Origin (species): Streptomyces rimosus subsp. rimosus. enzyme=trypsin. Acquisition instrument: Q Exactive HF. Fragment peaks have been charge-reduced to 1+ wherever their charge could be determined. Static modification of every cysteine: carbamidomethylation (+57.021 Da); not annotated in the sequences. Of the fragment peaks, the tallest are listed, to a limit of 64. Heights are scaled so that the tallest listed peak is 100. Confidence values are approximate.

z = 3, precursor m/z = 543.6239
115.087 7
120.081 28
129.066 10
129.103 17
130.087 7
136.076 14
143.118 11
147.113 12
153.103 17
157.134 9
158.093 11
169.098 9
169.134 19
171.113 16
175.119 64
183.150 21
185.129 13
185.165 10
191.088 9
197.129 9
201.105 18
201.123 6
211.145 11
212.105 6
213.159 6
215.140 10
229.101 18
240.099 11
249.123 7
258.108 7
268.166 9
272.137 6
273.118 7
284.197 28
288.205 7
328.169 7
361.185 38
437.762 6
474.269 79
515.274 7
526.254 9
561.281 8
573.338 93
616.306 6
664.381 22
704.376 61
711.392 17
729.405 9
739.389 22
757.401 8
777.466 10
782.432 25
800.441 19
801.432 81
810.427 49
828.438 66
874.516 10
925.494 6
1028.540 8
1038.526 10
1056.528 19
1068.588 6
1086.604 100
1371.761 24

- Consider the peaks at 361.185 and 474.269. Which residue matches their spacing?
  The distance between the peaks is 113.084, which fits the residue mass of leucine or isoleucine (L/I), 113.084.

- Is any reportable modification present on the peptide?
  None to report.

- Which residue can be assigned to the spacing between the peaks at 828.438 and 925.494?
  Taking the difference yields 97.056, in agreement with proline (P), residue mass 97.053.

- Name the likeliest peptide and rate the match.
  EQFRPVAPMVLADR
Reliability: 0.99
Other candidates: none found

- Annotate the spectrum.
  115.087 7 none
120.081 28 F immonium
129.066 10 none
129.103 17 none
130.087 7 none
136.076 14 none
143.118 11 internal-VA-CO
147.113 12 none
153.103 17 none
157.134 9 internal-LA-CO
158.093 11 y1-NH3+
169.098 9 internal-AP
169.134 19 internal-PV-CO
171.113 16 internal-VA
175.119 64 y1+
183.150 21 none
185.129 13 internal-LA
185.165 10 internal-VL-CO
191.088 9 none
197.129 9 internal-PV
201.105 18 internal-PM-CO
201.123 6 none
211.145 11 none
212.105 6 none
213.159 6 internal-VL
215.140 10 none
229.101 18 internal-PM
240.099 11 b2-H2O+
249.123 7 none
258.108 7 b2+
268.166 9 internal-PVA
272.137 6 y2-H2O+
273.118 7 y2-NH3+
284.197 28 internal-VLA
288.205 7 none
328.169 7 internal-PMV
361.185 38 y3+
437.762 6 none
474.269 79 y4+
515.274 7 none
526.254 9 none
561.281 8 b4+
573.338 93 y5+
616.306 6 none
664.381 22 none
704.376 61 y6+
711.392 17 none
729.405 9 a6+
739.389 22 b6-H2O+
757.401 8 b6+
777.466 10 none
782.432 25 none
800.441 19 a7+
801.432 81 y7+
810.427 49 b7-H2O+
828.438 66 b7+
874.516 10 none
925.494 6 b8+
1028.540 8 a9+
1038.526 10 b9-H2O+
1056.528 19 b9+
1068.588 6 y10+
1086.604 100 none
1371.761 24 y12+